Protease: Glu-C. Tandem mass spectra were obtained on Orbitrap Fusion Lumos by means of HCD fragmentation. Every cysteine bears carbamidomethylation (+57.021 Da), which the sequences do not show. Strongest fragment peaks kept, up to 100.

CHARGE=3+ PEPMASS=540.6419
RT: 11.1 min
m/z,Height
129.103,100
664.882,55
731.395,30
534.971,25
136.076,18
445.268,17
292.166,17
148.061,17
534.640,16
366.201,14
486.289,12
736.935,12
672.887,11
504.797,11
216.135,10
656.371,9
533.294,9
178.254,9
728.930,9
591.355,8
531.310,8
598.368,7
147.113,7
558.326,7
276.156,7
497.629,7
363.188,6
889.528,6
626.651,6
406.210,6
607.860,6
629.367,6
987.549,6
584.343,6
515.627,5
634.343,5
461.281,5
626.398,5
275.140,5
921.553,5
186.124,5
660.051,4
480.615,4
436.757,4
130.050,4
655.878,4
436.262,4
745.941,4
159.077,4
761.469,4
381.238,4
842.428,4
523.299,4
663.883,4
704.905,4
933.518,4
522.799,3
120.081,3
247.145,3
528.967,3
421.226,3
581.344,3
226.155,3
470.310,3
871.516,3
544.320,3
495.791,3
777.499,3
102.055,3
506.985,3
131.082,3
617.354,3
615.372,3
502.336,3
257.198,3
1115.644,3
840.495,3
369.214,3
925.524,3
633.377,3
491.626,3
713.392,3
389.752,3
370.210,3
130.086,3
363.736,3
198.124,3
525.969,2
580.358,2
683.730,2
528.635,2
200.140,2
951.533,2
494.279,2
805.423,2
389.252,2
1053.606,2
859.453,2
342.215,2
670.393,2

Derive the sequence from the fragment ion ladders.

Precursor record: m/z 540.6419 | charge 3+ | neutral mass 1618.904 Da.

The y ions, taken from the C-terminus, build up from water plus a proton (19.018):
y1 148.061: +129.043 = E
y2 276.156: +128.095 = K
y3 363.188: +87.032 = S
y5 533.294: +170.106 = tentatively A + V, or G + L/I, order unknown
y6 634.343: +101.049 = T
y7 731.395: +97.052 = P
y8 859.453: +128.058 = Q
y9 987.549: +128.096 = K
y10 1115.644: +128.095 = K
MH+ exceeds the last y ion by 504.27, corresponding to a gap, not read here

For the b series, read from the N-terminus and start from a proton (1.007):
b2 292.166: +291.159 = tentatively K + Y, order unknown
b3 406.210: +114.044 = N
b5 633.377: +227.167 = tentatively K + V, order unknown
b6 761.469: +128.092 = K
b7 889.528: +128.059 = Q

Joining the ladders at b 406.210 and y 1115.644: 99.06 = V

From these steps alone: <291.159>NVKKQPT<170.106>SKE.

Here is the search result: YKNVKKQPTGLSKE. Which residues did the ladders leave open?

YK weighs 291.158, for the gap of 291.159.
GL weighs 170.106, for the gap of 170.106.
Total: 1618.904 Da calculated, 1618.904 Da from the precursor.

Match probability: 99%
Fragment annotation: 664.882 (y12^2+), 731.395 (y7), 534.971 (precursor-17^3+), 136.076 (imm(Y)), 445.268 (b7^2+), 292.166 (b2), 148.061 (y1), 534.640 (precursor-18^3+), 366.201 (y7^2+), 486.289 (y13^3+), 736.935 (b13^2+), 672.887 (b12^2+), 216.135 (internal SK), 656.371 (y12-17^2+), 533.294 (y5), 728.930 (y13^2+), 558.326 (y10^2+), 276.156 (y2), 363.188 (y3), 889.528 (b7), 406.210 (b3), 607.860 (y11^2+), 629.367 (b11^2+), 987.549 (y9), 584.343 (internal PTGLSK), 634.343 (y6), 275.140 (b2-17), 436.757 (b7-17^2+), 130.050 (y1-18), 655.878 (y12-18^2+), 436.262 (b7-18^2+), 159.077 (internal TG), 761.469 (b6), 381.238 (b6^2+), 842.428 (y8-17), 663.883 (b12-18^2+), 421.226 (y8-18^2+), 470.310 (internal KNVK), 871.516 (b7-18), 544.320 (b9^2+), 102.055 (imm(E)), 131.082 (internal TG-28), 257.198 (internal KK), 1115.644 (y10), 369.214 (internal PTGL), 633.377 (b5), 198.124 (internal SK-18), 494.279 (y9^2+), 859.453 (y8), 342.215 (internal KNV)